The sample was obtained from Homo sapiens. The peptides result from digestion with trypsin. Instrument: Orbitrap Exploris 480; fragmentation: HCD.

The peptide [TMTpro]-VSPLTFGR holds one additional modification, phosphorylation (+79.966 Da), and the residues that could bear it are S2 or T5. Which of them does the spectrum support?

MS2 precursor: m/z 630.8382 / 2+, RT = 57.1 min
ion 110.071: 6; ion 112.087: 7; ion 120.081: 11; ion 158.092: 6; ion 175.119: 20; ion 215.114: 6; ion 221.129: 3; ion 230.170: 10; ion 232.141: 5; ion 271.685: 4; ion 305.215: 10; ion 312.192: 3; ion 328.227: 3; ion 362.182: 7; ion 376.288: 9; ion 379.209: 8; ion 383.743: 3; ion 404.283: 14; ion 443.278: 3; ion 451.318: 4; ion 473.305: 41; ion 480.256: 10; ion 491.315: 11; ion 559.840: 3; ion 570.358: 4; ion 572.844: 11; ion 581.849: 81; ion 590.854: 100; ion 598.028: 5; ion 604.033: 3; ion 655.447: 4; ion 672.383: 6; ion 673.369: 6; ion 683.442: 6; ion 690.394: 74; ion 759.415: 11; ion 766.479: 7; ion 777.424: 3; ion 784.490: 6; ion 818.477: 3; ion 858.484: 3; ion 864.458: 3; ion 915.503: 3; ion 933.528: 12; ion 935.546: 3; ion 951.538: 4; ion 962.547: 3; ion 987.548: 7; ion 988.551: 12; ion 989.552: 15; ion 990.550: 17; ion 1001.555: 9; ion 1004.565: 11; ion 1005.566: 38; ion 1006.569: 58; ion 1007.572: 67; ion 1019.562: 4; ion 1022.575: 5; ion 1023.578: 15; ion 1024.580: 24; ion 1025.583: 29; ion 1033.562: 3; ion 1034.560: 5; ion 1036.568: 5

The modification is placed on S2, which gives [TMTpro]-VS[Phospho]PLTFGR. The ion evidence from y(4) at 480.256 and y(6) at 690.394 matches a modified S2 and not a modification on T5.

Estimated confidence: 99%
Fragment matches: imm. R-NH3 (112.087), imm. F (120.081), y(1)-NH3 (158.092), y(1) (175.119), y(2)-NH3 (215.114), y(2) (232.141), intact tag (305.215), int(PLT) (312.192), y(3)-NH3 (362.182), a(1) (376.288), y(3) (379.209), b(1) (404.283), b(2)-H3PO4 (473.305), y(4) (480.256), b(3)-H3PO4 (570.358), precursor-H3PO4^2 (581.849), y(6)-H2O (672.383), y(6)-NH3 (673.369), b(4)-H3PO4 (683.442), y(6) (690.394), y(7)-H3PO4 (759.415), b(5)-H3PO4 (784.490), b(5)-H2O (864.458)